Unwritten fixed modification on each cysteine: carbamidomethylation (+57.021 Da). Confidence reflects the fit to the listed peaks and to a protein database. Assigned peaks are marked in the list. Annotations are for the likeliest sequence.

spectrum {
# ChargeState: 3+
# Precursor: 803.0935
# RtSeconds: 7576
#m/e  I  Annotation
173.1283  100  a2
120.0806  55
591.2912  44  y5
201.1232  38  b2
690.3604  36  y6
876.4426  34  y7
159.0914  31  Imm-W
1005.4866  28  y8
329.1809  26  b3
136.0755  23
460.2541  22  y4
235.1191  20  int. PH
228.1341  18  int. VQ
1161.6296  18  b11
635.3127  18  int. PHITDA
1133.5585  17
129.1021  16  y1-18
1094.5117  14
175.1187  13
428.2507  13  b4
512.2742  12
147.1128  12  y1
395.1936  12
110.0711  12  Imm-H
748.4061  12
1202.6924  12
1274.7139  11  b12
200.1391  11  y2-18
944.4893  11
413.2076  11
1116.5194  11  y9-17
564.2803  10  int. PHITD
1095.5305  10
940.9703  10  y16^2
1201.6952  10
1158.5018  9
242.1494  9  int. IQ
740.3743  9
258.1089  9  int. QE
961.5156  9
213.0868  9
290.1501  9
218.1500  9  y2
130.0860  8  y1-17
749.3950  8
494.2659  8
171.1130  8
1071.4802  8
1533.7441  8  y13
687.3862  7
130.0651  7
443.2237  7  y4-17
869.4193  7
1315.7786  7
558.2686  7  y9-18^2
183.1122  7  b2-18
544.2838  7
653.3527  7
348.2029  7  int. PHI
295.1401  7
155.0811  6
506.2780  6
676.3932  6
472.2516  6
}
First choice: TVQVVPHITDAIQEWVMNQAK
Confidence: 90%
Could also be: none
Formula: C107H171N29O32S | Calculated monoisotopic mass: 2406.2366 Da | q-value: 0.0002 | Protein match: CTP synthase 2 (Ctps2, P70303) | Location: 110-130 | Taxon: Mus musculus

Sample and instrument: Taxonomy: Mus musculus. Digestion protease: trypsin. Fragmentation was carried out by HCD, with Orbitrap Exploris 480 as the instrument.